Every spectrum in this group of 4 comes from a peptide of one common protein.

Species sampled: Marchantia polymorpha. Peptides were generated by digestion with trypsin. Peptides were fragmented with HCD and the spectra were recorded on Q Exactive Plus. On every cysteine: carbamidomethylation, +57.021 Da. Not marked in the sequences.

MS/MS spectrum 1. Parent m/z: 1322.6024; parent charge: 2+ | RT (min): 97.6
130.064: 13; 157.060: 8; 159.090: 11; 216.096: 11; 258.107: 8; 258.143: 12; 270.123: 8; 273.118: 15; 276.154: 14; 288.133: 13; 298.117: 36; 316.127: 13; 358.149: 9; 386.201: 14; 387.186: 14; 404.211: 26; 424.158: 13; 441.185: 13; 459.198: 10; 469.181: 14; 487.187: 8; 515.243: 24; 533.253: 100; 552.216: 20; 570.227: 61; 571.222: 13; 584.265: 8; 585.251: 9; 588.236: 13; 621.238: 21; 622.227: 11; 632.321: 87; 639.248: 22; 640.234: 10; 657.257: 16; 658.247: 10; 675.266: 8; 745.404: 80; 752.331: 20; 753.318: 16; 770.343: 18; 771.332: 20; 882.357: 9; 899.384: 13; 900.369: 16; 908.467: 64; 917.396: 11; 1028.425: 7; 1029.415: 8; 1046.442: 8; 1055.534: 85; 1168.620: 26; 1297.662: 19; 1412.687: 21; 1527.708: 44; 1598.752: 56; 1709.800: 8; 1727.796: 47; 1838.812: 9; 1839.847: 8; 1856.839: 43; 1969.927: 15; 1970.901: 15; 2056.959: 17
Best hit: EWGNTSLEEADDEIFYLVEQEK 99%
Fragment assignments: 159.090 Imm-W; 216.096 NT internal; 258.107 EQ internal; 258.143 y2-H2O; 273.118 GNT internal; 276.154 y2; 288.133 a2; 298.117 b2-H2O; 316.127 b2; 358.149 WGN internal; 386.201 y3-H2O; 387.186 y3-NH3; 404.211 y3; 459.198 a4; 469.181 b4-H2O; 487.187 b4; 515.243 y4-H2O; 533.253 y4; 570.227 b5-H2O; 588.236 b5; 632.321 y5; 657.257 b6-H2O; 658.247 b6-NH3; 675.266 b6; 745.404 y6; 770.343 b7-H2O; 771.332 b7-NH3; 899.384 b8-H2O; 900.369 b8-NH3; 908.467 y7; 917.396 b8; 1028.425 b9-H2O; 1029.415 b9-NH3; 1046.442 b9; 1055.534 y8; 1168.620 y9; 1297.662 y10; 1412.687 y11; 1527.708 y12; 1598.752 y13; 1709.800 y14-H2O; 1727.796 y14; 1838.812 y15-H2O; 1856.839 y15; 1969.927 y16; 2056.959 y17

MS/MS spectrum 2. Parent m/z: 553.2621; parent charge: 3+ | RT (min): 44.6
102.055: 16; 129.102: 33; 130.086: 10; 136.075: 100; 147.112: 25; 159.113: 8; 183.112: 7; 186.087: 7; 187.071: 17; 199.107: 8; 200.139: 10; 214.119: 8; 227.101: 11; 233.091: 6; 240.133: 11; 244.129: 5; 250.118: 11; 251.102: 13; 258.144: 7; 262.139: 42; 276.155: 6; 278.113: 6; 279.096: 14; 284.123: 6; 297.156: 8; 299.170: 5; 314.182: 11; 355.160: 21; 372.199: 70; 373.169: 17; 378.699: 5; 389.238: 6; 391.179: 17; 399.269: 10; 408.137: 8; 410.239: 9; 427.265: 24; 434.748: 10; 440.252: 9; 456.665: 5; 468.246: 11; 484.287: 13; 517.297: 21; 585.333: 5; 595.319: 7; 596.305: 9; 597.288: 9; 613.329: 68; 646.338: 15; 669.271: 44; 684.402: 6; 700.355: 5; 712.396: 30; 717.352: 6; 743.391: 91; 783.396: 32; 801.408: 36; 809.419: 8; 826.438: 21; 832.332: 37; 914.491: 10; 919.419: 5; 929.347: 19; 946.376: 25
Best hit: KGQIGEVNYDYEDK 99%
Fragment assignments: 102.055 Imm-E; 129.102 y1-H2O; 130.086 y1-NH3; 136.075 Imm-Y; 147.112 y1; 186.087 GQ internal; 187.071 GE internal; 214.119 VN internal; 244.129 y2-H2O; 250.118 NY-CO internal; 251.102 YD-CO internal; 262.139 y2; 278.113 NY internal; 279.096 YD internal; 297.156 b3-NH3; 299.170 GQI internal; 314.182 b3; 373.169 y3-H2O; 391.179 y3; 399.269 a4; 408.137 DYE internal; 410.239 b4-NH3; 427.265 b4; 484.287 b5; 585.333 a6; 595.319 b6-H2O; 596.305 b6-NH3; 613.329 b6; 669.271 y5; 684.402 a7; 712.396 b7; 809.419 b8-NH3; 826.438 b8; 832.332 y6; 929.347 y7-NH3; 946.376 y7

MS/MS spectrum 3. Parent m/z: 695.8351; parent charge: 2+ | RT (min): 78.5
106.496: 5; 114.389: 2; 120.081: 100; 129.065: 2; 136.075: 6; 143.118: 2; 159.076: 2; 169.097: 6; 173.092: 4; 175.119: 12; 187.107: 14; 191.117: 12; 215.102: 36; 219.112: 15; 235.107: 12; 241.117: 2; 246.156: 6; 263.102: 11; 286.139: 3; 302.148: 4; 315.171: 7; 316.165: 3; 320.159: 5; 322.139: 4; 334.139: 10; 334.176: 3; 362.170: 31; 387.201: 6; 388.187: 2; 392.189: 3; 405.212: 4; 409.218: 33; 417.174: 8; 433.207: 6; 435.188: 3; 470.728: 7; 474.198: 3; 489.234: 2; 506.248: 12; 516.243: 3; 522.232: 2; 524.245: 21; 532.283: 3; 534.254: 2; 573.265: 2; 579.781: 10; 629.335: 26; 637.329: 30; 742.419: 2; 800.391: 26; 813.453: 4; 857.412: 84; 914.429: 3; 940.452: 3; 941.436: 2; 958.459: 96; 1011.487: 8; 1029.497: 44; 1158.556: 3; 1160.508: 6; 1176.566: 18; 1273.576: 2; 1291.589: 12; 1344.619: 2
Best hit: VDFATGYIDYAR 99%
Fragment assignments: 120.081 Imm-F; 136.075 Imm-Y; 159.076 TG internal; 173.092 AT internal; 175.119 y1; 187.107 a2; 191.117 FA-CO internal; 215.102 b2; 219.112 FA internal; 235.107 YA internal; 246.156 y2; 263.102 DF internal; 302.148 FAT-H2O internal; 320.159 FAT internal; 322.139 TGY internal; 334.139 DFA internal; 334.176 a3; 362.170 b3; 392.189 y3-NH3; 405.212 a4; 409.218 y3; 433.207 b4; 435.188 DFAT internal; 470.728 y8-H2O++; 506.248 y9-H2O++; 516.243 b5-H2O; 524.245 y4; 534.254 b5; 573.265 b6-H2O; 579.781 y10-H2O++; 637.329 y5; 800.391 y6; 857.412 y7; 940.452 y8-H2O; 941.436 y8-NH3; 958.459 y8; 1011.487 y9-H2O; 1029.497 y9; 1158.556 y10-H2O; 1176.566 y10; 1273.576 y11-H2O; 1291.589 y11
Further peaks fit a co-eluting peptide: SKDADAATGDLDIAIPGVGSGR (3+, m/z 696.02): 532.283 y6; 629.335 y7; 742.419 y8; 813.453 y9; 1160.508 b12; 1344.619 b14

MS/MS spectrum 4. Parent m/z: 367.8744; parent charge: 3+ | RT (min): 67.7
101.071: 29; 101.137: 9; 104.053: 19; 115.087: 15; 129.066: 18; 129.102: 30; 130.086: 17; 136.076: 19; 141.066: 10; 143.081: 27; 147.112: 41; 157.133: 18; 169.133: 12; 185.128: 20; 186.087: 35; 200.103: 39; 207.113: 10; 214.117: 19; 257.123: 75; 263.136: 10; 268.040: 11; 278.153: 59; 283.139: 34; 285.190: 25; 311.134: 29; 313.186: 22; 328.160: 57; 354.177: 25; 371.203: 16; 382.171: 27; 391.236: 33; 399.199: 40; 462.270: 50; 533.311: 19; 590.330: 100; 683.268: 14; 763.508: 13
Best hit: ANAAAIGAALMK 99%
Fragment assignments: 101.071 GA-CO internal; 104.053 Imm-M; 115.087 AA-CO internal; 129.066 GA internal; 129.102 y1-H2O; 130.086 y1-NH3; 143.081 AA internal; 147.112 y1; 157.133 AI-CO internal; 185.128 AI internal; 186.087 b2; 200.103 GAA internal; 214.117 AAA internal; 257.123 b3; 278.153 y2; 311.134 b4-NH3; 313.186 AAIG internal; 328.160 b4; 371.203 a5; 382.171 b5-NH3; 391.236 y3; 399.199 b5; 462.270 y4; 533.311 y5; 590.330 y6

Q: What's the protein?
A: Serine hydroxymethyltransferase (AXG93_313s1130, A0A176VGA1).

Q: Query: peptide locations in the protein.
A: EWGNTSLEEADDEIFYLVEQEK (6-27), VDFATGYIDYAR (161-172), KGQIGEVNYDYEDK (265-278), ANAAAIGAALMK (320-331).

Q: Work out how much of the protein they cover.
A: 60 out of 473 residues (13%).